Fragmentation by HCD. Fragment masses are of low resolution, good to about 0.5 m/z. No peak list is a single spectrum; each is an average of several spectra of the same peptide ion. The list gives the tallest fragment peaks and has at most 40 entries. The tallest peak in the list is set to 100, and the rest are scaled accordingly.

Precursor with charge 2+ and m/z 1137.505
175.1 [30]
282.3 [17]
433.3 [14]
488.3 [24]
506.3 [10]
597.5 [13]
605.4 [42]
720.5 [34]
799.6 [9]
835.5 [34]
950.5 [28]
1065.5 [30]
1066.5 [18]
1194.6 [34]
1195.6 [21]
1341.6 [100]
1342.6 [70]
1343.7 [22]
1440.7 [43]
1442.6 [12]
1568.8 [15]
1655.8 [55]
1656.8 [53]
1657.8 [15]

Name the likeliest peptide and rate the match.
IGDFSVSQVFEDDDDMLWR, probability 99%

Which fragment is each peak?
175.1 is y1, 433.3 is b4, 605.4 is y4, 720.5 is y5, 835.5 is y6, 950.5 is y7, 1065.5 is y8, 1066.5 is y8 isotope, 1194.6 is y9, 1195.6 is y9 isotope, 1341.6 is y10, 1342.6 is y10 isotope, 1440.7 is y11, 1568.8 is y12, 1655.8 is y13, 1656.8 is y13 isotope

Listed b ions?
b4.

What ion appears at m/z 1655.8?
The signal at m/z 1655.8 is annotated y13: the last 13 residues (SQVFEDDDDMLWR), charge 1+.

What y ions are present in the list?
y1, y4, y5, y6, y7, y8, y9, y10, y11, y12 and y13.